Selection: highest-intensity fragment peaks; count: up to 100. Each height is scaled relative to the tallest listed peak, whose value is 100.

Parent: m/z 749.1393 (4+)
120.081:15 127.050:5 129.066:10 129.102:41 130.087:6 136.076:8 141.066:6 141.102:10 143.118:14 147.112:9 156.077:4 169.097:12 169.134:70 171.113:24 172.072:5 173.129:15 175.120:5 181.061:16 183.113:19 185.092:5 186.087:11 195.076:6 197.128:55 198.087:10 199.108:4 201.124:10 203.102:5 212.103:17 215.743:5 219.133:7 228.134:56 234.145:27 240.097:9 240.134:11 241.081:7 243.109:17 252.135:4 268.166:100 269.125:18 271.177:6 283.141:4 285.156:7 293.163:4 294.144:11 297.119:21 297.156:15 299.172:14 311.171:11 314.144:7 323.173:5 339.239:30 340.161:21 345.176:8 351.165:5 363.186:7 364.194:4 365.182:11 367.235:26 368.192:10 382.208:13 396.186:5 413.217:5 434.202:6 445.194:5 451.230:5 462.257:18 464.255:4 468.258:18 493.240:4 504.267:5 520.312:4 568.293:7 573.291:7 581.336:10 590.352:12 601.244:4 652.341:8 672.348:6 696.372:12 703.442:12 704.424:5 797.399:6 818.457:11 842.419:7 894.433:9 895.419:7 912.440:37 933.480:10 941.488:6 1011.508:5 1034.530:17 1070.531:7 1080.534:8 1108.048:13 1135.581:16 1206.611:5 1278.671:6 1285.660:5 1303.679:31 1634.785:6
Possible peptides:
* GAVANPVAVPNQKLDTDPATTDDLKVESK, 0.99
Formula: C128H213N35O47 | Monoisotopic mass: 2992.5353 Da | Precursor mass error: -2.4 ppm | Matched intensity: 46% | Bonds covered: 18 of 28 | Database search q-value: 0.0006 | Observed mass: 2992.528 Da | Residues the ladder does not order: G1-A2, P6-V9, P10-L14, D15-D17
Explained peaks: 129.066 -> b2 | 129.102 -> y1-18 | 130.087 -> y1-17 | 147.112 -> y1 | 228.134 -> b3 | 234.145 -> y2 | 268.166 -> internal PVA | 271.177 -> a4 | 283.141 -> internal ANP | 285.156 -> internal VAN | 299.172 -> b4 | 311.171 -> internal NPV | 340.161 -> internal PNQ | 345.176 -> y3-18 | 363.186 -> y3 | 367.235 -> internal PVAV | 382.208 -> internal VANP | 396.186 -> b5-17 | 413.217 -> b5 | 445.194 -> internal LDTD | 462.257 -> y4 | 468.258 -> internal PNQK | 493.240 -> b6-17 | 568.293 -> y10^2+ | 581.336 -> internal PNQKL | 590.352 -> y5 | 601.244 -> internal PATTDD | 652.341 -> y12^2+ | 703.442 -> y6 | 818.457 -> y7 | 933.480 -> y8 | 1034.530 -> y9 | 1108.048 -> y20^2+ | 1135.581 -> y10 | 1206.611 -> y11 | 1285.660 -> y12-18 | 1303.679 -> y12 | 1634.785 -> y15

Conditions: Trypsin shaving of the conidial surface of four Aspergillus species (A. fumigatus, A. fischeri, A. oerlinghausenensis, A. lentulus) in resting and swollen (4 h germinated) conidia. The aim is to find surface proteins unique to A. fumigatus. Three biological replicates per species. The sample: material: conidial surface peptides (trypsin shaving); medium: potato dextrose agar. enzyme=trypsin. Acquisition instrument: Q Exactive HF.